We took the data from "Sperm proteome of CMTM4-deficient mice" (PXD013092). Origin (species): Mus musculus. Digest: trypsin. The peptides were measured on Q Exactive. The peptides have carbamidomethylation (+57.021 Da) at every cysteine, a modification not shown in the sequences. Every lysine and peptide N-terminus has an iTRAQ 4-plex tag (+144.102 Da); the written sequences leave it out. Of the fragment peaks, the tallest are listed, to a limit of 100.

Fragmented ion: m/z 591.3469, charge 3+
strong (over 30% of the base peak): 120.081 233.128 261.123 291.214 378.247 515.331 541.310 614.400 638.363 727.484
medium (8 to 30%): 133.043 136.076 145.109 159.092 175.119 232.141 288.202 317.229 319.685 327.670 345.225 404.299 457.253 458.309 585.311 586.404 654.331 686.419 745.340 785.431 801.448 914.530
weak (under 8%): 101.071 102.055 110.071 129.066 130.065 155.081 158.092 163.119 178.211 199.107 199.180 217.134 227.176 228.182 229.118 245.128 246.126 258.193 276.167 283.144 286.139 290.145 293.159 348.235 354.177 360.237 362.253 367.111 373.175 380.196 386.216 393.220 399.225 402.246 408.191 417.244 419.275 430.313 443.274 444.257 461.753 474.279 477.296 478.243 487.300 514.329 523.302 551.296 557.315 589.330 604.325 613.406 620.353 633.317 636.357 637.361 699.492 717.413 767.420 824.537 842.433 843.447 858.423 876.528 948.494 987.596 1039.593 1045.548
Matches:
1. SIIGVIPYFPYSK	99%
Monoisotopic mass: 1771.0164 Da
Cleavages seen: 12 of 12
Protein: Phosphoribosyl pyrophosphate synthase-associated protein 2 (Prpsap2, Q8R574)
Position in protein: 103-115
Protein's organism: Mus musculus
Observed mass: 1771.019 Da
Fragment ions:
614.400: b5
638.363: y4
515.331: b4
378.247: y2
233.128: PY-CO internal
120.081: imm F
291.214: y1
727.484: b6
541.310: y3
261.123: PY internal
345.225: b2
319.685: y4²⁺
785.431: y5
458.309: b3
136.076: imm Y
145.109: whole tag
232.141: b1
586.404: a5
317.229: a2
430.313: a3
1045.548: y7
393.220: y5²⁺
620.353: y4-H2O
408.191: PYF internal
699.492: a6
199.180: II-CO internal
217.134: FP-CO internal
523.302: y3-H2O
245.128: FP internal
948.494: y6
360.237: y2-H2O
227.176: II internal
987.596: b8
824.537: b7
767.420: y5-H2O